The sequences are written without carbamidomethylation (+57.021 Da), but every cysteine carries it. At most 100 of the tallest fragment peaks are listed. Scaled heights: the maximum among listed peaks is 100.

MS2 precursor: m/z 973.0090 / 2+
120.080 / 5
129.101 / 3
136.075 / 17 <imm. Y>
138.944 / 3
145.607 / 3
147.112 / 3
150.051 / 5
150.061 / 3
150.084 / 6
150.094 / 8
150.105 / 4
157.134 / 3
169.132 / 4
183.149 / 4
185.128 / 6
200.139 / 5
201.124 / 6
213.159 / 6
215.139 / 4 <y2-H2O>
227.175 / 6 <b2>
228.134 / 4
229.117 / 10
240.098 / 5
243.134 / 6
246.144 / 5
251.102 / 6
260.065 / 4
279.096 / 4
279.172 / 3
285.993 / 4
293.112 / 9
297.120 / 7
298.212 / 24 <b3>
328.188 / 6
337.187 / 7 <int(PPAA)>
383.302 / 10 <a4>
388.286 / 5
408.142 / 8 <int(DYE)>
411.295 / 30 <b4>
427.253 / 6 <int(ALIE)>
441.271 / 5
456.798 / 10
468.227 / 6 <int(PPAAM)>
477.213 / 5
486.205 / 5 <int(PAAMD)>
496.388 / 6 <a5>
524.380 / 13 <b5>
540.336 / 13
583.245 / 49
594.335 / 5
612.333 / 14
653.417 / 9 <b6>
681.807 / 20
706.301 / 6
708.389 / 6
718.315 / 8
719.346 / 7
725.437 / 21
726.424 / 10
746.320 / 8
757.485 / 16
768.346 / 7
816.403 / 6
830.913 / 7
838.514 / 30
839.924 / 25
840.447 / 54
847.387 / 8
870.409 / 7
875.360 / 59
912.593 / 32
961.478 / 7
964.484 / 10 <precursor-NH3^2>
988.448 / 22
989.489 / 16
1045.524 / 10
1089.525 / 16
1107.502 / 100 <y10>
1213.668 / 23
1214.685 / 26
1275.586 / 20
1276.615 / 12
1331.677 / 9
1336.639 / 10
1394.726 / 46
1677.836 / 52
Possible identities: {"IIALIEGQPPAAMDYELT": "75%"}

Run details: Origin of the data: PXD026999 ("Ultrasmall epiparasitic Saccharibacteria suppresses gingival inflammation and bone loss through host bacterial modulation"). The origin of the sample is Schaalia odontolytica. Sample conditions: material: cell wall; medium: brain heart infusion (BHI) broth; time: 24 h growth; extract: mutanolysin-released cell wall proteins. For digestion, trypsin was used. The spectra were recorded on Orbitrap Fusion.